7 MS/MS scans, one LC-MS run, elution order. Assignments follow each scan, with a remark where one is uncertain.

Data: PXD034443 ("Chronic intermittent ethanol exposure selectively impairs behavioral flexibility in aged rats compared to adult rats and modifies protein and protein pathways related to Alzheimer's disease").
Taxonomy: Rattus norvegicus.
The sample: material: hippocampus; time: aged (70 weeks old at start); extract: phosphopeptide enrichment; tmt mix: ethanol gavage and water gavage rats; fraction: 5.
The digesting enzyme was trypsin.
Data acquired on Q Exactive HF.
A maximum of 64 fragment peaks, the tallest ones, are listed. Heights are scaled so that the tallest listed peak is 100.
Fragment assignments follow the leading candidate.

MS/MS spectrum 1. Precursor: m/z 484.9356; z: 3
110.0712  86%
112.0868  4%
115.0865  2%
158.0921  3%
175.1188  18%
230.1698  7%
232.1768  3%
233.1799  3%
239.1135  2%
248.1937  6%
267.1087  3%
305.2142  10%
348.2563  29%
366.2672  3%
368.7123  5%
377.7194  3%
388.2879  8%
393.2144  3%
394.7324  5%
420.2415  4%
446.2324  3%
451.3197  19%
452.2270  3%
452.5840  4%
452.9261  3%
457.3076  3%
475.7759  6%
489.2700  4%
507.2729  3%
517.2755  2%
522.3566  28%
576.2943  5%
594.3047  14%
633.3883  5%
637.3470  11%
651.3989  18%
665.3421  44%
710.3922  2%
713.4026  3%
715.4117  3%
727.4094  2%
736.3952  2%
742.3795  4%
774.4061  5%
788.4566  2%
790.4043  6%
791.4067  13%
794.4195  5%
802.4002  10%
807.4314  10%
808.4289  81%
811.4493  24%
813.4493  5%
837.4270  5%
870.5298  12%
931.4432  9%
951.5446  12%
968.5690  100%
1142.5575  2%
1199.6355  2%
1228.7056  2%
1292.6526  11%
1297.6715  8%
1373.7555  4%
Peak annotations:
110.0712,H immonium
305.2142,intact tag
394.7324,y(4) 2+
420.2415,b(1)
451.3197,y(1)
507.2729,b(2)
522.3566,y(2)
576.2943,b(3)-H2O
594.3047,b(3)
633.3883,y(3)-H2O
637.3470,a(4)
651.3989,y(3)
665.3421,b(4)
774.4061,a(5)
788.4566,y(4)
802.4002,b(5)
931.4432,b(6)
Putative peptide: (tmtpro)-DSSAHEAK(tmtpro) - 99%
Calculated monoisotopic mass: 1451.7866 Da; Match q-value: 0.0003; Residues whose order the peaks leave open: none

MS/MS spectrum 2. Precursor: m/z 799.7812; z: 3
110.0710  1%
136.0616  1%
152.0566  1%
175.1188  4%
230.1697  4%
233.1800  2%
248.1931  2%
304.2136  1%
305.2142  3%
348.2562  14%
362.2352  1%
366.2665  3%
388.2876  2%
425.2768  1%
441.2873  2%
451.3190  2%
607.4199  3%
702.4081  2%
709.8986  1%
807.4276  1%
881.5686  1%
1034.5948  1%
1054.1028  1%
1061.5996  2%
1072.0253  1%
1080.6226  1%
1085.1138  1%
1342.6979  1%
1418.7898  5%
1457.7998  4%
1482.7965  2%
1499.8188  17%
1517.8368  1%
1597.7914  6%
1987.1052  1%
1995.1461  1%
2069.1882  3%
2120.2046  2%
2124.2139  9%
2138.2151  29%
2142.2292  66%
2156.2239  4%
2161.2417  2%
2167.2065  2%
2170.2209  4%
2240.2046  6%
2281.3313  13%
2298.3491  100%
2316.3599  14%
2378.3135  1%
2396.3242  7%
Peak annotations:
175.1188,y(1)
304.2136,y(2) 2+
305.2142,intact tag
362.2352,b(1)
425.2768,y(4) 2+
441.2873,b(3) 2+
607.4199,y(2)
709.8986,y(11)-H3PO4 2+
881.5686,b(3)
1418.7898,y(11)-H3PO4
Putative peptide: (tmtpro)-GSK(tmtpro)PSASSAS(ph)LEK(tmtpro)R - 30%; else (tmtpro)-GSK(tmtpro)PSASS(ph)ASLEK(tmtpro)R - 20%; else (tmtpro)-GSK(tmtpro)PSAS(ph)SASLEK(tmtpro)R - 20%; else (tmtpro)-GSK(tmtpro)PS(ph)ASSASLEK(tmtpro)R - 20%

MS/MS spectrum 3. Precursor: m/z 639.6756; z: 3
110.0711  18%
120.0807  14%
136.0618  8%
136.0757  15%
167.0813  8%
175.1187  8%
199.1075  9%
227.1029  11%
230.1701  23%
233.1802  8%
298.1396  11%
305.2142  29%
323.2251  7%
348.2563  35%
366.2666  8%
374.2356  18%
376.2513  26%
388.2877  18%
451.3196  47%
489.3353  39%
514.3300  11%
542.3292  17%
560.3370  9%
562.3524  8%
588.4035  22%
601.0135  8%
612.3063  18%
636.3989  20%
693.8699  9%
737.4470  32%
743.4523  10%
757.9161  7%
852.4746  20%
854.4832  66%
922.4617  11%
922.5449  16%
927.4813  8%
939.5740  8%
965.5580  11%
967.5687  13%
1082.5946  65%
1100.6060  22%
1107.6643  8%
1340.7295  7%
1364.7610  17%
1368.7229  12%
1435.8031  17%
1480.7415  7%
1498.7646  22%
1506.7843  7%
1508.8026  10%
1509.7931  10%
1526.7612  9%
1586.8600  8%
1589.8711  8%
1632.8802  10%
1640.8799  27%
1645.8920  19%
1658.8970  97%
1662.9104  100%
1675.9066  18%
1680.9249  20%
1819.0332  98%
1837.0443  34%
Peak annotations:
120.0807,F immonium
136.0757,Y immonium
305.2142,intact tag
451.3196,y(1)
562.3524,y(2)-NH3
636.3989,y(3)
737.4470,y(4)
743.4523,a(3)
852.4746,y(5)
854.4832,b(4)-H3PO4
965.5580,y(6)
967.5687,b(5)-H3PO4
1082.5946,b(6)-H3PO4
1368.7229,b(9)-H3PO4
Putative peptide: (tmtpro)-RFYT(ph)IDTGQK(tmtpro) - 99%
Calculated monoisotopic mass: 1916.0054 Da; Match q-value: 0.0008; Residues whose order the peaks leave open: R1-T4, G8-Q9

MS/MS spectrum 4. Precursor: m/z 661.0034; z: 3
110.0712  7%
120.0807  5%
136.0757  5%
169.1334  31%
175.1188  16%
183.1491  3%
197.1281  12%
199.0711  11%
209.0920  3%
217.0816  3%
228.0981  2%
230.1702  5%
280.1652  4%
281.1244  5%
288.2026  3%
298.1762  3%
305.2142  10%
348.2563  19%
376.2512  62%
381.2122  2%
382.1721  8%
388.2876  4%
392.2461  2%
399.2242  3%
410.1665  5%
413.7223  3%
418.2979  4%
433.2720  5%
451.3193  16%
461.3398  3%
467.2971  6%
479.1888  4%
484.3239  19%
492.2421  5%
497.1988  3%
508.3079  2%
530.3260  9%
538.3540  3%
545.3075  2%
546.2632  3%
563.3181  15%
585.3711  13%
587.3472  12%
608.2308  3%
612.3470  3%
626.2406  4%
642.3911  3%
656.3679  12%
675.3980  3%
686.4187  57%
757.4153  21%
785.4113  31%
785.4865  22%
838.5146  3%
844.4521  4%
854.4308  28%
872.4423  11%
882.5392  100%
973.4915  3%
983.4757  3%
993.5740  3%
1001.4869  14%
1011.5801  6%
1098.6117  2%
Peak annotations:
169.1334,int(PV-CO)
175.1188,y(1)
197.1281,int(PV)
199.0711,int(ES-H2O)
217.0816,int(ES)
280.1652,int(PVT-H2O)
288.2026,y(2)
298.1762,int(PVT)
305.2142,intact tag
348.2563,a(1)
376.2512,b(1)
399.2242,int(PVTT)
467.2971,y(4)-NH3
484.3239,y(4)
530.3260,b(3)
585.3711,y(5)
587.3472,b(4)
656.3679,b(5)-H3PO4
686.4187,y(6)
785.4113,b(6)-H3PO4
785.4865,y(7)
872.4423,b(7)-H3PO4
882.5392,y(8)
993.5740,y(9)-H2O
1001.4869,b(8)-H3PO4
1011.5801,y(9)
1098.6117,y(10)
Putative peptide: (tmtpro)-APGGS(ph)ESEPVTTPVLR - 95%
Calculated monoisotopic mass: 1979.9890 Da; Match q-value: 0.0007; Residues whose order the peaks leave open: P2-G3, S5-E6, P13-V14

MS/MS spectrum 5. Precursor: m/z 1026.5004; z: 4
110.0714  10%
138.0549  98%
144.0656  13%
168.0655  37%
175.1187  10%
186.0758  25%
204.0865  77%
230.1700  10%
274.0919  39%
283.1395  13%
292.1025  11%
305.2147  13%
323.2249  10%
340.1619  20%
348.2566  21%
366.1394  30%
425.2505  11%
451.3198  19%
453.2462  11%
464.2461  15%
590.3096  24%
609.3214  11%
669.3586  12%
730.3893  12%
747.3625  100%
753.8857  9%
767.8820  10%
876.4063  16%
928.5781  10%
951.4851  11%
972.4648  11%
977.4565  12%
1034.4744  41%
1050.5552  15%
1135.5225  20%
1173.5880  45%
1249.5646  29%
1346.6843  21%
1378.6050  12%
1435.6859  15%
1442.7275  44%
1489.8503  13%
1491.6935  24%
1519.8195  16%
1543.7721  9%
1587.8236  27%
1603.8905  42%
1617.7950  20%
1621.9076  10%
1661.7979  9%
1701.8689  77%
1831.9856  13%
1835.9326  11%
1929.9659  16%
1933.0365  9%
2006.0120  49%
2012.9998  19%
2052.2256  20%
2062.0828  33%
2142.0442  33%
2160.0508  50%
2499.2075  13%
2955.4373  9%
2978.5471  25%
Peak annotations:
175.1187,y(1)
283.1395,int(PGQ)
305.2147,intact tag
340.1619,int(QNP)
453.2462,int(LQNP)
464.2461,y(4)
590.3096,b(3)-H3PO4
609.3214,b(5) 2+
730.3893,b(7) 2+
747.3625,y(7)
876.4063,y(8)
972.4648,y(19) 2+
977.4565,y(9)
1034.4744,y(10)
1135.5225,y(11)
1249.5646,y(12)
1346.6843,b(6)
1378.6050,y(13)
1489.8503,b(8)-H3PO4
1491.6935,y(14)
1587.8236,b(8)
1603.8905,b(9)-H3PO4
1661.7979,y(16)
1701.8689,b(9)
1831.9856,b(11)-H3PO4
1929.9659,b(11)
1933.0365,b(12)-H3PO4
2012.9998,b(12)-H2O
2062.0828,b(13)-H3PO4
2142.0442,b(13)-H2O
2160.0508,b(13)
2499.2075,b(17)
Putative peptide: (tmtpro)-SES(ph)PK(tmtpro)ELQNPMTEPGQGILENTGTEPGETSTR - 85%; else (tmtpro)-S(ph)ESPK(tmtpro)ELQNPMTEPGQGILENTGTEPGETSTR - 15%
Calculated monoisotopic mass: 4101.9699 Da; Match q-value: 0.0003; Residues whose order the peaks leave open: S1-K5, P10-M11, T12-E13, P14-Q16, P26-E28, T29-T31

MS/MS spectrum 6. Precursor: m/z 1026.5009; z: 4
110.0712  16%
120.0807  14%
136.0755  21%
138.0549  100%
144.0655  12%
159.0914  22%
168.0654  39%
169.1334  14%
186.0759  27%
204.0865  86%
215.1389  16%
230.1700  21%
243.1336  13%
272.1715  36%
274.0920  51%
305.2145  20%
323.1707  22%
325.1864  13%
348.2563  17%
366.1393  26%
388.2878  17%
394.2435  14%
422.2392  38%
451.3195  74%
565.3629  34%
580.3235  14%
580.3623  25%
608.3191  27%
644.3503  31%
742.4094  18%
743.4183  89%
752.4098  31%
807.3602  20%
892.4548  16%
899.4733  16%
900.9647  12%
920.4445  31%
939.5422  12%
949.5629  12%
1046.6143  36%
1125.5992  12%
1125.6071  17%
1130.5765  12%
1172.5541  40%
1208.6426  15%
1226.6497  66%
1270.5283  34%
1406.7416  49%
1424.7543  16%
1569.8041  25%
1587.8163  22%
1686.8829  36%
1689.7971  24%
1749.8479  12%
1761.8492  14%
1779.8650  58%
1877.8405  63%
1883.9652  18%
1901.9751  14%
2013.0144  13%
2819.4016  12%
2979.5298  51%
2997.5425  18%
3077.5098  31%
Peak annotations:
110.0712,H immonium
136.0755,Y immonium
159.0914,W immonium
272.1715,y(2)
305.2145,intact tag
323.1707,int(PPQ)
325.1864,int(QPV)
348.2563,a(1)
422.2392,int(QPVP)
608.3191,int(PPQVW)
644.3503,b(3)
743.4183,b(4)
892.4548,b(14)-NH3 2+
900.9647,b(14) 2+
939.5422,b(6)
1125.6071,b(8)
1172.5541,y(12)-H3PO4
1208.6426,b(9)-H2O
1226.6497,b(9)
1270.5283,y(12)
1406.7416,b(11)-H2O
1424.7543,b(11)
1569.8041,b(12)-H2O
1587.8163,b(12)
1686.8829,b(13)
1779.8650,y(17)-H3PO4
1877.8405,y(17)
1883.9652,b(15)-H2O
1901.9751,b(15)
2013.0144,b(16)-NH3
Putative peptide: (tmtpro)-AHMVPVGETPTYVNTQPVPPQVWPAATSSTESS(ph)PR - 45%; else (tmtpro)-AHMVPVGETPTYVNTQPVPPQVWPAATS(ph)STESSPR - 10%; else (tmtpro)-AHMVPVGETPTYVNTQPVPPQVWPAATSS(ph)TESSPR - 10%; else (tmtpro)-AHMVPVGETPTYVNTQPVPPQVWPAATSSTES(ph)SPR - 10%

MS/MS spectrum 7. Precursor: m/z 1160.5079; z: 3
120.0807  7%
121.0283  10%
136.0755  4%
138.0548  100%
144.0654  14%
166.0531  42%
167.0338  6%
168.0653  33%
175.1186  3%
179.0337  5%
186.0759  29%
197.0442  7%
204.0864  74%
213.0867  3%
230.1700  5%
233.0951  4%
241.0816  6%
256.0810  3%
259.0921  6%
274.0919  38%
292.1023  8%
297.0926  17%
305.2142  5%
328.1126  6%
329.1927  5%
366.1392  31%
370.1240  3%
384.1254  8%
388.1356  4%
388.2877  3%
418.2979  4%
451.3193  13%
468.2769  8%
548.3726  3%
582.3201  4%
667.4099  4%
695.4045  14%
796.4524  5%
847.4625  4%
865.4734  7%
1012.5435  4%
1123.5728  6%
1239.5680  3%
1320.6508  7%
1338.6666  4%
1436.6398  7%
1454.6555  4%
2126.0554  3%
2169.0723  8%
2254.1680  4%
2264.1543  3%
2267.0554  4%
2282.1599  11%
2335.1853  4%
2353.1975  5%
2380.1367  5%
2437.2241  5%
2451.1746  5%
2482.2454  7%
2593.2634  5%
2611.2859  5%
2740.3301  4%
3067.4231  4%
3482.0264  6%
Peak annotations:
120.0807,F immonium
136.0755,Y immonium
166.0531,y(1)
233.0951,y(2)-CH4SO
297.0926,y(2)
305.2142,intact tag
370.1240,int(EEE-H2O)
384.1254,y(3)
388.1356,int(EEE)
468.2769,b(1)
582.3201,b(3)
667.4099,a(4)
695.4045,b(4)
796.4524,b(5)
865.4734,b(6)-H3PO4
1012.5435,b(7)-H3PO4
1239.5680,b(8)
1436.6398,b(10)-H2O
1454.6555,b(10)
2169.0723,b(17)-H3PO4
2267.0554,b(17)
2282.1599,b(18)-H3PO4
2353.1975,b(19)-H3PO4
2380.1367,b(18)
2451.1746,b(19)
2482.2454,b(20)-H3PO4
2611.2859,b(21)-H3PO4
2740.3301,b(22)-H3PO4
Putative peptide: (tmtpro)-YGGITS(ph)FENTAIEVDREIAEEEEESMM(ox) - 95%
Calculated monoisotopic mass: 3478.5006 Da; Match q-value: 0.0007; Residues whose order the peaks leave open: S6-E8, N9-T10, A11-E17